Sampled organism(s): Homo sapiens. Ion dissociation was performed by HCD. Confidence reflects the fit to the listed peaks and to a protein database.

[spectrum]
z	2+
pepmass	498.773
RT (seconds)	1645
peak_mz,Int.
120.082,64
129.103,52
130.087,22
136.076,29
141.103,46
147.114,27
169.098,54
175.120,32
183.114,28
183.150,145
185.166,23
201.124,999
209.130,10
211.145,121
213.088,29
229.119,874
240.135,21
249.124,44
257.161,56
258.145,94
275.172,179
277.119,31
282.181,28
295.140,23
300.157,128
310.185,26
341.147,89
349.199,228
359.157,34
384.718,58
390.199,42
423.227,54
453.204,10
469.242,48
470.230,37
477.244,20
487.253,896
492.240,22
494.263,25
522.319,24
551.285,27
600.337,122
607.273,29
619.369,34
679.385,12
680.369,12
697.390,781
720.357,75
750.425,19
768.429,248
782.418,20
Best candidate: N(+0.98)LAPLPDQK
Est. probability: 99%
PTMs: deamidation on N1; Monoisotopic mass: 995.5288 Da; Matched intensity: 90%; Taxon: Homo sapiens; Residues the ladder does not order: N1-L2
Identified fragments:
147.11  y1
275.17  y2
390.20  y3
487.25  y4
600.34  y5
697.39  y6
349.20  y6(2+)
768.43  y7
384.72  y7(2+)
229.12  b2
300.16  b3
129.10  y1-H2O
130.09  y1-NH3
257.16  y2-H2O
258.15  y2-NH3
469.24  y4-H2O
470.23  y4-NH3
679.39  y6-H2O
680.37  y6-NH3
201.12  a2
141.10  internal AP-CO
169.10  internal AP
183.15  internal PL-CO
211.15  internal PL
213.09  internal PD
282.18  internal LAP
341.15  internal PDQ
423.23  internal PLPD
551.29  internal PLPDQ